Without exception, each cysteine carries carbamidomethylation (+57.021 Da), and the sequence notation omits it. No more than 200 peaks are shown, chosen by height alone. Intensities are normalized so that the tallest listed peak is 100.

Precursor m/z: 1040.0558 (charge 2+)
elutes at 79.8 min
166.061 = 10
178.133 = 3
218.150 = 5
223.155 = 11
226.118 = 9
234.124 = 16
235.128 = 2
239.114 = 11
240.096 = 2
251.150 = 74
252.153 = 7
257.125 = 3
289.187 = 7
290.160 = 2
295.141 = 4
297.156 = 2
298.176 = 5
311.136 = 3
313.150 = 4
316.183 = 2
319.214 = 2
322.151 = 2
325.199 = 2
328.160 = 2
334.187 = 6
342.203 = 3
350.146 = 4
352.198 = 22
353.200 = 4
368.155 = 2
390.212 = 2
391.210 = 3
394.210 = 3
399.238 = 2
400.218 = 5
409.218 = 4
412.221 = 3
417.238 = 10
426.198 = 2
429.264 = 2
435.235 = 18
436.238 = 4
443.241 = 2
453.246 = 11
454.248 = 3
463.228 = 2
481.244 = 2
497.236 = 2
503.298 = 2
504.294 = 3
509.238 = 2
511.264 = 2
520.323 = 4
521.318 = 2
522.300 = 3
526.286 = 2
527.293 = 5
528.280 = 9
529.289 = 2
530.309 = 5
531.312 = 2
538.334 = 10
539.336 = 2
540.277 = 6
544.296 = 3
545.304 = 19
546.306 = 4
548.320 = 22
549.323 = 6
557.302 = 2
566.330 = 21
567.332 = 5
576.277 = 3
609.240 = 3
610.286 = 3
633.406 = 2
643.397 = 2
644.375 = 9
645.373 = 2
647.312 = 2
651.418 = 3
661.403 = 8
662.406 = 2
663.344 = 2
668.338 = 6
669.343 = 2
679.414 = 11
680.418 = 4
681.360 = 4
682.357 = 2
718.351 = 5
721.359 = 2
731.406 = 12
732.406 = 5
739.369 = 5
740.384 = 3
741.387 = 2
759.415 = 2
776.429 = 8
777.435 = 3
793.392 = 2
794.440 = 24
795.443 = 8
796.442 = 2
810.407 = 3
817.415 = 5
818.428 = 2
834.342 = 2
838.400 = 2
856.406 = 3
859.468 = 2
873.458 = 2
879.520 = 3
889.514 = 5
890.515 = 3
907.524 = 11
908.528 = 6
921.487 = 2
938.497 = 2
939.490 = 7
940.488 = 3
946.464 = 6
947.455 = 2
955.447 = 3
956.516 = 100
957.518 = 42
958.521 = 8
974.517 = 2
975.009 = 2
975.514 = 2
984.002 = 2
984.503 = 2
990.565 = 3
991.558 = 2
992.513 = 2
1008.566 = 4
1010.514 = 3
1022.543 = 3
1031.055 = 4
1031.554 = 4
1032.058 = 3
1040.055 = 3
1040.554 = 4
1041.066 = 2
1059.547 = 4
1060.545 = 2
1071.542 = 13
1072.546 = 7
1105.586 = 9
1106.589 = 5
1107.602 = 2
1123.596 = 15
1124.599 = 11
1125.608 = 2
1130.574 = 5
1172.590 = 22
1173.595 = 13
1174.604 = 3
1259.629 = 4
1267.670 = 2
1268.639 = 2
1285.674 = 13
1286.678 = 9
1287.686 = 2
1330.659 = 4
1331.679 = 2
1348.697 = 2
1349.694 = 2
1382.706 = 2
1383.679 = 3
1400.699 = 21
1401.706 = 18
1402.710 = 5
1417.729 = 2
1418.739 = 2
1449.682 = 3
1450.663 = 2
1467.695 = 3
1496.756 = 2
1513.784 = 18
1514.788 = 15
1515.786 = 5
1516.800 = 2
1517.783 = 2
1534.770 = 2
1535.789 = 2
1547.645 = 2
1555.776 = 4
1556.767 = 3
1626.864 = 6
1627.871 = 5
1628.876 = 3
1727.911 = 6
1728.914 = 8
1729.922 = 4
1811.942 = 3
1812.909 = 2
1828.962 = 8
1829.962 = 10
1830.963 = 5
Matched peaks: 218.150 -> y2; 223.155 -> a2; 226.118 -> int. PQ; 239.114 -> int. HT; 251.150 -> b2; 252.153 -> b2 M+1; 257.125 -> int. QQ; 289.187 -> y3; 295.141 -> int. PQS-H2O; 313.150 -> int. PQS; 328.160 -> int. QQA; 334.187 -> b3-H2O; 342.203 -> int. LLD; 352.198 -> b3; 353.200 -> b3 M+1; 399.238 -> y4-H2O; 400.218 -> y4-NH3; 412.221 -> int. PQSV; 435.235 -> b4-H2O; 436.238 -> b4-H2O M+1; 453.246 -> b4; 454.248 -> b4 M+1; 528.280 -> y5-NH3; 538.334 -> a5; 539.336 -> a5 M+1; 540.277 -> int. PQSVQ; 545.304 -> y5; 546.306 -> y5 M+1; 548.320 -> b5-H2O; 549.323 -> b5-H2O M+1; 566.330 -> b5; 567.332 -> b5 M+1; 644.375 -> y6; 645.373 -> y6 M+1; 651.418 -> a6; 661.403 -> b6-H2O; 662.406 -> b6-H2O M+1; 668.338 -> int. PQSVQQ; 669.343 -> int. PQSVQQ M+1; 679.414 -> b6; 680.418 -> b6 M+1; 731.406 -> y7; 732.406 -> y7 M+1; 776.429 -> b7-H2O; 777.435 -> b7-H2O M+1; 794.440 -> b7; 795.443 -> b7 M+1; 796.442 -> b7 M+2; 859.468 -> y8; 889.514 -> b8-H2O; 890.515 -> b8-H2O M+1; 907.524 -> b8; 908.528 -> b8 M+1; 938.497 -> y9-H2O; 939.490 -> y9-NH3; 940.488 -> y9-NH3 M+1; 956.516 -> y9; 957.518 -> y9 M+1; 958.521 -> y9 M+2; 974.517 -> y18-H2O(2+); 990.565 -> b9-H2O; 1008.566 -> b9; 1031.055 -> prec-H2O(2+); 1031.554 -> prec-H2O(2+) M+1; 1032.058 -> prec-H2O(2+) M+2; 1040.055 -> prec(2+); 1040.554 -> prec(2+) M+1; 1071.542 -> y10; 1072.546 -> y10 M+1; 1105.586 -> b10-H2O; 1106.589 -> b10-H2O M+1; 1123.596 -> b10; 1124.599 -> b10 M+1; 1125.608 -> b10 M+2; 1172.590 -> y11; 1173.595 -> y11 M+1; 1174.604 -> y11 M+2; 1267.670 -> y12-H2O; 1268.639 -> y12-NH3; 1285.674 -> y12; 1286.678 -> y12 M+1; 1287.686 -> y12 M+2; 1331.679 -> b12-NH3; 1383.679 -> y13-NH3; 1400.699 -> y13; 1401.706 -> y13 M+1; 1402.710 -> y13 M+2; 1417.729 -> b13-H2O; 1418.739 -> b13-H2O M+1; 1496.756 -> y14-NH3; 1513.784 -> y14; 1514.788 -> y14 M+1; 1515.786 -> y14 M+2; 1516.800 -> y14 M+3; 1517.783 -> b14-NH3; 1626.864 -> y15; 1627.871 -> y15 M+1; 1628.876 -> y15 M+2; 1727.911 -> y16; 1728.914 -> y16 M+1; 1729.922 -> y16 M+2; 1811.942 -> y17-NH3; 1828.962 -> y17; 1829.962 -> y17 M+1; 1830.963 -> y17 M+2
Peptide: LHTTLLDITDPQSVQQAAK, near certain, 99%
Elemental formula: C90H151N25O31
Monoisotopic mass: 2078.1008 Da
Precursor error: -1.8 ppm
Explained intensity: 77%
Bond coverage: 15 of 18
Protein match: Retinol dehydrogenase 5 (RDH5, Q92781)
Location: 76-94
Observed mass: 2078.097 Da

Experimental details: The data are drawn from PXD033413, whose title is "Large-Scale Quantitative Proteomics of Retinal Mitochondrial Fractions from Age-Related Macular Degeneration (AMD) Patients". Sample origin: Homo sapiens. Recorded for this sample: material: retinal pigment epithelium, organelle-enriched fraction; clinical group: early AMD (Minnesota Grading System stage 2). Digestion: trypsin. What were the spectra measured on? Orbitrap Fusion Lumos.